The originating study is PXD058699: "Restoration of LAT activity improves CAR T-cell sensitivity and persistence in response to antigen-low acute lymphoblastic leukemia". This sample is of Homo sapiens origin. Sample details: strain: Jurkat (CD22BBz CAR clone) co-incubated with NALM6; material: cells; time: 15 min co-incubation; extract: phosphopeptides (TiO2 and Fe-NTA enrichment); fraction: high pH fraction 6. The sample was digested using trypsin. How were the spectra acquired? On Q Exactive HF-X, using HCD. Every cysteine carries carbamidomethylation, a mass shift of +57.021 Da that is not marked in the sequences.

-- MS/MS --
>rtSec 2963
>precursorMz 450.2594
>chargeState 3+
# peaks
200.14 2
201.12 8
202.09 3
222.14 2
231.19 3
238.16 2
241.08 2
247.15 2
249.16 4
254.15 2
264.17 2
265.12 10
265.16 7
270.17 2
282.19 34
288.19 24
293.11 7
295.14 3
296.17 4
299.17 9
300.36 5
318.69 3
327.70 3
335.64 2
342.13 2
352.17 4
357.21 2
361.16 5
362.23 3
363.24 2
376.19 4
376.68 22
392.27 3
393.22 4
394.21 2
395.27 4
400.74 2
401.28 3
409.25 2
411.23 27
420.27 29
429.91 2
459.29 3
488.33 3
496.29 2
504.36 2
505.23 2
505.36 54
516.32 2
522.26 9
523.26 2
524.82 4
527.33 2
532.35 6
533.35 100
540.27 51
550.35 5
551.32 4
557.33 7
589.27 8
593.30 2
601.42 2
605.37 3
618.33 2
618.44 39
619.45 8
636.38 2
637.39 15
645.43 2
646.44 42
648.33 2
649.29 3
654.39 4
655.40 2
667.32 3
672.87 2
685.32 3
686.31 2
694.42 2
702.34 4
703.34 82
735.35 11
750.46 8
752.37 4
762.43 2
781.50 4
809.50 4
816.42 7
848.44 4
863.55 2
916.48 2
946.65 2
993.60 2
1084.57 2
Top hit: R(+6)ISGLIYEETR(+6) (confident, 99%)
Modified residues: a heavy SILAC label on R1 and a heavy SILAC label on R11
Formula: C46[13C]12H97N17O19
Calculated monoisotopic mass: 1347.7549 Da
Precursor error: +1.1 ppm
Matched intensity: 66%
Cleavages seen: 7 of 10
Protein: Histone H4 (H4C1, P62805)
Species: Homo sapiens
Fragment assignments: 201.12 -> internal IS; 264.17 -> y2-H2O; 265.12 -> internal YE-CO; 265.16 -> y2-NH3; 282.19 -> y2; 293.11 -> internal YE; 352.17 -> y5++; 363.24 -> b3; 392.27 -> a4; 393.22 -> y3-H2O; 394.21 -> y3-NH3; 411.23 -> y3; 420.27 -> b4; 505.36 -> a5; 516.32 -> b5-NH3; 522.26 -> y4-H2O; 533.35 -> b5; 540.27 -> y4; 618.44 -> a6; 646.44 -> b6; 685.32 -> y5-H2O; 686.31 -> y5-NH3; 703.34 -> y5; 781.50 -> a7; 809.50 -> b7; 816.42 -> y6